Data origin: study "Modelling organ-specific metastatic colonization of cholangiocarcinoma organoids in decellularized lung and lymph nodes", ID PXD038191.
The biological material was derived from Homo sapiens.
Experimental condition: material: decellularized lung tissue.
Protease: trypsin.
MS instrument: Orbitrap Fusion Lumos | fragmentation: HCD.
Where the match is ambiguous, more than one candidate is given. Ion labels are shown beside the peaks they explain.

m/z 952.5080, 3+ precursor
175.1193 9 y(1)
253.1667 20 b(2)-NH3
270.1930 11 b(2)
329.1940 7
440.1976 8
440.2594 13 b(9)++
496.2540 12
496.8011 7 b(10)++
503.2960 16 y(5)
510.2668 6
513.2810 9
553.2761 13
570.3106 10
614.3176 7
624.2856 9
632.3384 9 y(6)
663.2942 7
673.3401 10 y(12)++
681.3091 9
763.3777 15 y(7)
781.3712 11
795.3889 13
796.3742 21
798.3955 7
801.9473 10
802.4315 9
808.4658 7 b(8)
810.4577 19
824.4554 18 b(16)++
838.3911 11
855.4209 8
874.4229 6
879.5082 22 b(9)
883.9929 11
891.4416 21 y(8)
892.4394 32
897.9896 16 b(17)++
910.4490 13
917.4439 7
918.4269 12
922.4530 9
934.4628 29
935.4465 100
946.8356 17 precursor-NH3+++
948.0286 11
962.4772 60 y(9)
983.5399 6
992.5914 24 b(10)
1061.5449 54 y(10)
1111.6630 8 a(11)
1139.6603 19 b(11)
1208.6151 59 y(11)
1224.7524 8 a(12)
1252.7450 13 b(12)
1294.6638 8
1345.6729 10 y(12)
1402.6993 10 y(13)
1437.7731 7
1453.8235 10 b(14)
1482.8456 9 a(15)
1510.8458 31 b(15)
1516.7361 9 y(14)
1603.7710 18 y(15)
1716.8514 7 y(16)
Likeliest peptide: LRPGSPSLALFLSNGHFVAQMEGLGTR (0.99)
Molecular formula: C127H203N37O36S; Theoretical neutral mass: 2854.4912 Da; Backbone bonds with an ion: 17 of 26; Protein match: Laminin subunit alpha-5 (LAMA5, O15230); Residues: 3385-3411; Measured neutral mass: 2854.502 Da